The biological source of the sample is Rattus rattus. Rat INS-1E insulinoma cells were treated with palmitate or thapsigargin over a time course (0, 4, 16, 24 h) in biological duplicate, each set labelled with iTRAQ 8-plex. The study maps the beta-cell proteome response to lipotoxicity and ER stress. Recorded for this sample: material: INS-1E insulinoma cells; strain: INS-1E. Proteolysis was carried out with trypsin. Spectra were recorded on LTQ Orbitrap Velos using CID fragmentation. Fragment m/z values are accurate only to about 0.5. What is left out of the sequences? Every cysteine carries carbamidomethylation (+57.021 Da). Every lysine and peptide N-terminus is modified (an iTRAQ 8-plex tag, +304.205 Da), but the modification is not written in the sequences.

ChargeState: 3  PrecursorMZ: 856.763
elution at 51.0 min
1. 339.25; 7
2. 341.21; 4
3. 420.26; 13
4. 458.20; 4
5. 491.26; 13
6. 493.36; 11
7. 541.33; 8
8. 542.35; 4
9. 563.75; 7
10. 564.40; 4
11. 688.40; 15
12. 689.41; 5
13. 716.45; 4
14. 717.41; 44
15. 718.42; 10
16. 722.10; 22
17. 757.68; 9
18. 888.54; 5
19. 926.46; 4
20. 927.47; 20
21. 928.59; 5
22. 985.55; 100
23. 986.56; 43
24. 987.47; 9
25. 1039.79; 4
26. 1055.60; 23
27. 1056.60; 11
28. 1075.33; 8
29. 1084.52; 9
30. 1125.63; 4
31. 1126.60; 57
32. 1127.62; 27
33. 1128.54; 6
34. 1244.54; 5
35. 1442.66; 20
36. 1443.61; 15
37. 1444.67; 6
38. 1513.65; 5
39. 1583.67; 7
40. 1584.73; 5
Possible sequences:
1. DAPEPLQAPTCVPSLFHNDR, firm
Chemical formula: C105[13C]7H174N31[15N]O35S
Monoisotopic mass: 2567.2745 Da
Bond coverage: 12 of 19
Neutral mass: 2567.267 Da
Labelled peaks:
- b1, 420.26
- b2, 491.26
- y8^2, 493.36
- y4, 541.33
- y5, 688.40
- b4, 717.41
- b4 iso1, 718.42
- y12^2, 722.10
- y13^2, 757.68
- y7, 888.54
- y16^2, 926.46
- b6, 927.47
- b6 iso1, 928.59
- y8, 985.55
- y8 iso1, 986.56
- y18^2, 1039.79
- b7, 1055.60
- b7 iso1, 1056.60
- y19^2, 1075.33
- y9, 1084.52
- b8, 1126.60
- b8 iso1, 1127.62
- y10, 1244.54
- y12, 1442.66
- y12 iso1, 1443.61
- y13, 1513.65
- b12, 1583.67
- b12 iso1, 1584.73